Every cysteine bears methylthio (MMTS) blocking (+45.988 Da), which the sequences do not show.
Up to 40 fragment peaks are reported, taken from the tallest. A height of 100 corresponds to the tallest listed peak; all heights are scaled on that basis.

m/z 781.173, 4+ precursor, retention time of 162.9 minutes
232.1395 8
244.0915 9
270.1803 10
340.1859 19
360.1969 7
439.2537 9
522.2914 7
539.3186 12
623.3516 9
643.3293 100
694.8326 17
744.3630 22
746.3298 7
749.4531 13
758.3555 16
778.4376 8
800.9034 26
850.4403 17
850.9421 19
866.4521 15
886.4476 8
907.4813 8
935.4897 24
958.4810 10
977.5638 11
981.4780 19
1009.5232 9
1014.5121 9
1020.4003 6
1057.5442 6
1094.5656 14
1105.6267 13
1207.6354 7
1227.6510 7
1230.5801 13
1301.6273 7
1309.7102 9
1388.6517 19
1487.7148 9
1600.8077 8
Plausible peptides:
- AKPLEPILDQFGLVLVSASEQKDPWQGR	firm, 99%
Elemental formula: C142H225N37O42 | Intensity explained: 78% | Backbone bonds with an ion: 18 of 27 | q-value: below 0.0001 | Precursor neutral mass: 3120.663 Da | Residues whose order the peaks leave open: A1-E5, P6-I7, L8-D9, S19-E20, P24-W25, G27-R28
Fragment annotation:
  232.1395 y(2)
  244.0915 int(DQ)
  270.1803 int(GLV)
  340.1859 int(PLE)
  360.1969 y(3)
  439.2537 int(PILD)
  522.2914 b(5)-NH3
  539.3186 b(5)
  643.3293 y(5)
  694.8326 y(12)++
  744.3630 y(13)++
  749.4531 b(7)
  758.3555 y(6)
  800.9034 y(14)++
  850.4403 y(15)++
  850.9421 y(15)++ iso1
  886.4476 y(7)
  935.4897 y(17)++
  977.5638 b(9)
  1014.5121 y(8)
  1105.6267 b(10)
  1230.5801 y(10)
  1301.6273 y(11)
  1309.7102 b(12)
  1388.6517 y(12)
  1487.7148 y(13)
  1600.8077 y(14)

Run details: Source species: Saccharomyces cerevisiae. The sample: material: whole cell lysate, affinity pulldown eluate; medium: YPD; time: mid-exponential phase. Enzymatic digestion was performed using trypsin. Data were collected on Q Exactive.